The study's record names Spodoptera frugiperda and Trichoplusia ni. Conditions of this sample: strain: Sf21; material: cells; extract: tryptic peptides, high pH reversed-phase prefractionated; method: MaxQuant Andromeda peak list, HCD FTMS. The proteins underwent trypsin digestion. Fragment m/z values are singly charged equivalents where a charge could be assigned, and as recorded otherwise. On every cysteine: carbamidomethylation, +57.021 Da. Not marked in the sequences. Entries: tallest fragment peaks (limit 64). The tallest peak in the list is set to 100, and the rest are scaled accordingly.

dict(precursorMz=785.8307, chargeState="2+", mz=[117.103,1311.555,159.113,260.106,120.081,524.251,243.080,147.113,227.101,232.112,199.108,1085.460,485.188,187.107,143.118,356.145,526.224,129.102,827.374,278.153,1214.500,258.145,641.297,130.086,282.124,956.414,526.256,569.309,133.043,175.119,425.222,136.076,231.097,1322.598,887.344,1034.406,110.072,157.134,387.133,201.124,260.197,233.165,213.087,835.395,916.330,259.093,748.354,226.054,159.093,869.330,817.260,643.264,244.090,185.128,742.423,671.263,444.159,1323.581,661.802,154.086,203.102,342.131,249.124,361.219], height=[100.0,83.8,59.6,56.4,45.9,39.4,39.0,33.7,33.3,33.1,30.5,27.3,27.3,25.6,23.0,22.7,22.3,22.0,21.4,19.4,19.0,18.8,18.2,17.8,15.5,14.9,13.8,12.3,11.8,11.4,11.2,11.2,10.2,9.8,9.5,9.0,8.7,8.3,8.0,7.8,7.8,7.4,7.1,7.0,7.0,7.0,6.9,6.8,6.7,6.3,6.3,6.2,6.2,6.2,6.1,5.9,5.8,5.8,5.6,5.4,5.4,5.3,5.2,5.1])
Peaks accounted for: imm. F 120.081, y1-H2O 129.102, y1-NH3 130.086, imm. C(cam) 133.043, y1 147.113, imm. W 159.093, a2 232.112, b2 260.106, y2 278.153, PEE internal 356.145, CPE internal 387.133, y3 425.222, PEEE internal 485.188, y5 641.297, PEEEW internal 671.263, y6 827.374, y7 956.414, y8 1085.460, y9 1214.500, y10 1311.555
First choice: VCPEEEWDTFMK 99%
Modifications: only the fixed ones; Molecular formula: C69H99N15O23S2; Error: -0.7 ppm; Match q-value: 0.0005; Organism: Spodoptera frugiperda; Order taken from the database: V1-C2, D8-T9